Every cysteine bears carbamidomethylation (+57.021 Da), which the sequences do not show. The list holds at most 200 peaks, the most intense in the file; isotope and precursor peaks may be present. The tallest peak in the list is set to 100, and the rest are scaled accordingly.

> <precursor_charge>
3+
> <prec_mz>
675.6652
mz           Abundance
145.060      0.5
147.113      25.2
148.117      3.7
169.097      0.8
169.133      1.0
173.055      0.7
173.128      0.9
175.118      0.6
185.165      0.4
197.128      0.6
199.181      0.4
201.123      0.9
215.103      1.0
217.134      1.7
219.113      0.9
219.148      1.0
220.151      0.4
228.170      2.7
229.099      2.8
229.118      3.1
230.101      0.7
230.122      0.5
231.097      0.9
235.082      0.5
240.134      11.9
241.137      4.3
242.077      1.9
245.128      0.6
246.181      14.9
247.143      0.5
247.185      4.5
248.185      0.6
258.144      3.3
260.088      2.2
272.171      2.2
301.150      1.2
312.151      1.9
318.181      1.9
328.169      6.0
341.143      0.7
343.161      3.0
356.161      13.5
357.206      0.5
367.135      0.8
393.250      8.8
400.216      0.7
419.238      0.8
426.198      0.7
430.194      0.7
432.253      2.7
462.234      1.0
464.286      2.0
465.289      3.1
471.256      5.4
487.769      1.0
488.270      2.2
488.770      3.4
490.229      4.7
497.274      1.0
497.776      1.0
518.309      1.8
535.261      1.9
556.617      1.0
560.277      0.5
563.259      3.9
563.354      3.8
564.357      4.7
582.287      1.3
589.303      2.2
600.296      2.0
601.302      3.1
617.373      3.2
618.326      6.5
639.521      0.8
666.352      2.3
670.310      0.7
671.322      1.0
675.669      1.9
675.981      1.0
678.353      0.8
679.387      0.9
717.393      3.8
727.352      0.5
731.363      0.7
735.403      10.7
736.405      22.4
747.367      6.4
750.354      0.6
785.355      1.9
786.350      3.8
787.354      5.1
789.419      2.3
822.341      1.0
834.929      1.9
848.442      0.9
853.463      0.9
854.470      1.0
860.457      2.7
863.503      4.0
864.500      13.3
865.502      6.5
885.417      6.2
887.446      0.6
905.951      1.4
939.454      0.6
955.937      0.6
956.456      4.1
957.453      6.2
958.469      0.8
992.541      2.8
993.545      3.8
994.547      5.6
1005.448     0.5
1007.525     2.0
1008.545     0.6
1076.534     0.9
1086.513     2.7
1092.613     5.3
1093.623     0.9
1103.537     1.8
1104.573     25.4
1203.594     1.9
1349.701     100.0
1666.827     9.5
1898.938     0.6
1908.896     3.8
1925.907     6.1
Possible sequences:
  VN(deam)GSPVDNHPFAGDVVFPR, probability 90%
PTMs: deamidation on N2 | Precursor mass error: -0.7 ppm | Intensity explained: 13% | Bonds covered: 13 of 18 | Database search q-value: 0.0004 | From protein: Neural cell adhesion molecule L1-like protein (CHL1, O00533) | Neutral mass: 2023.974 Da
Peak labels:
- y1, 175.118
- b2, 215.103
- y2, 272.171
- b4-H2O, 341.143
- y3, 419.238
- y4, 518.309
- y5, 617.373
- b7, 670.310
- y12(2+), 678.353
- y13-NH3(2+), 727.352
- y7, 789.419
- y8, 860.457
- y17(2+), 905.951
- y9, 1007.525
- y10, 1104.573
- y15, 1666.827
- y18-NH3, 1908.896
- y18, 1925.907

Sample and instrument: Origin (species): Homo sapiens. Recorded for this sample: material: cerebrospinal fluid. Digest: trypsin. Instrument | Q Exactive. The software merged each recognised isotope cluster into one peak at charge 1.